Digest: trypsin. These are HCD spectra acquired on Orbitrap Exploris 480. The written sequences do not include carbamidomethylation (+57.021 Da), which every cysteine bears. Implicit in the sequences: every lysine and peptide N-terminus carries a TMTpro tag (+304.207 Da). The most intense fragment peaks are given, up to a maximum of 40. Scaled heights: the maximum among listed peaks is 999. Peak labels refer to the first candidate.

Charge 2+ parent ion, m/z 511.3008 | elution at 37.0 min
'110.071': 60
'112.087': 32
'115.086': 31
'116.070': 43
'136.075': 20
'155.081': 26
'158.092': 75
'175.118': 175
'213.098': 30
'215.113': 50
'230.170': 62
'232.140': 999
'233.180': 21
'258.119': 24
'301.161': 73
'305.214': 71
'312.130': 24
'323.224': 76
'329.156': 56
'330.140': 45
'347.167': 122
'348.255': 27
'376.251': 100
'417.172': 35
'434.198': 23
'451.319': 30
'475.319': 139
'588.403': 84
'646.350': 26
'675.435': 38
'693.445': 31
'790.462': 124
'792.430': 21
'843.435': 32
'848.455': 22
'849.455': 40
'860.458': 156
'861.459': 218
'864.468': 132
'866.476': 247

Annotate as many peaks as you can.
175.118 = y1, 232.140 = y2, 347.167 = y3, 434.198 = y4, 646.350 = y6, 376.251 = b1, 475.319 = b2, 588.403 = b3, 675.435 = b4, 790.462 = b5, 158.092 = y1-NH3, 215.113 = y2-NH3, 329.156 = y3-H2O, 330.140 = y3-NH3, 417.172 = y4-NH3, 348.255 = a1, 112.087 = Imm-R-NH3, 305.214 = tag ion

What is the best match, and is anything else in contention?
AVISN[+0.9840]GR
Chance of being right: 99%

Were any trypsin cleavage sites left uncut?
None present.

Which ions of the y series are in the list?
y1, y2, y3, y4 and y6.